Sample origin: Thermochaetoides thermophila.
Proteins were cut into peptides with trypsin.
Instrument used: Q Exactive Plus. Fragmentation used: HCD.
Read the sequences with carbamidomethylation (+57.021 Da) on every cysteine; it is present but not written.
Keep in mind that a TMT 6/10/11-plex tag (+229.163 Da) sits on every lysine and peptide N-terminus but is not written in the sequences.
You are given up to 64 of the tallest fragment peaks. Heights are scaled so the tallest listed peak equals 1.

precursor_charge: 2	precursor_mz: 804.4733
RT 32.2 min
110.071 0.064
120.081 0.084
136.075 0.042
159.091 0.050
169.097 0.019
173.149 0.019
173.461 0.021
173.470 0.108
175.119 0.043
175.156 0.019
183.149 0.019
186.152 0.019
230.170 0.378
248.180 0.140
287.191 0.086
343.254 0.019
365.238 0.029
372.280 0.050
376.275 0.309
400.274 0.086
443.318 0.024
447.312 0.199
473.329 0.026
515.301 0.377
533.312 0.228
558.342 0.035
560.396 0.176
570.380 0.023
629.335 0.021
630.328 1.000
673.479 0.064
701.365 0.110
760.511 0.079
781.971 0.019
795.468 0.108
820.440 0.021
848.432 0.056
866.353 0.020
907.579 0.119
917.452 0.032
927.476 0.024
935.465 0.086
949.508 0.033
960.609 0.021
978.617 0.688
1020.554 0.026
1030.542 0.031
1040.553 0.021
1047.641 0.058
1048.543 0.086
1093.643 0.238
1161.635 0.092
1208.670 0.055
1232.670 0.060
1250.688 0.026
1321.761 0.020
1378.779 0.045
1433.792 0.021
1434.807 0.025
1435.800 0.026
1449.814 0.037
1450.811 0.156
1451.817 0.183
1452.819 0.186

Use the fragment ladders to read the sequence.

Precursor neutral mass is 1606.932 Da (m/z 804.4733, charge state 2+).

y ladder from the C-terminus, baseline water + proton = 19.018:
y1 376.275: +357.257 = K(+229.16)
y2 447.312: +71.037 = A
y3 560.396: +113.084 = L/I
y4 673.479: +113.083 = L/I
y5 760.511: +87.032 = S
y6 907.579: +147.068 = F
y7 978.617: +71.038 = A
y8 1093.643: +115.026 = a gap consistent with D
y9 1208.670: +115.027 = D
y10 1321.761: +113.091 = L/I
Step from the last y ion to MH+: 286.18 = G with the terminal +229.16

Here is the b series, read from the N-terminus and starting from a proton (1.007):
b1 287.191: +286.184 = G with the terminal +229.16
b2 400.274: +113.083 = L/I
b3 515.301: +115.027 = D
b4 630.328: +115.027 = a gap consistent with D
b5 701.365: +71.037 = A
b6 848.432: +147.067 = F
b7 935.465: +87.033 = S
b8 1048.543: +113.078 = L/I
b9 1161.635: +113.092 = L/I
b10 1232.670: +71.035 = A
Difference between MH+ less water and the last b ion: 357.26 = K(+229.16)

Reading, N- to C-terminus: GLD[115.027]AFSLLAK (unresolved stretches are given as masses). Any L could be I.

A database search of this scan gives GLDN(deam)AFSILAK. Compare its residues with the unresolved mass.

N(deam) accounts for the 115.027 gap (calc. 115.027).
The peptide's calculated mass is 1606.934 Da.

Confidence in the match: 99%
Fragment annotation: 630.328 [b4], 978.617 [y7], 230.170 [whole tag], 515.301 [b3], 376.275 [y1], 1093.643 [y8], 447.312 [y2], 560.396 [y3], 907.579 [y6], 701.365 [b5], 795.468 [p-H2O²⁺], 1161.635 [b9], 400.274 [b2], 1048.543 [b8], 935.465 [b7], 287.191 [b1], 120.081 [imm. F], 760.511 [y5], 673.479 [y4], 1232.670 [b10], 848.432 [b6], 1208.670 [y9], 372.280 [a2], 917.452 [b7-H2O], 1030.542 [b8-H2O], 1020.554 [a8], 820.440 [a6], 960.609 [y7-H2O], 1321.761 [y10]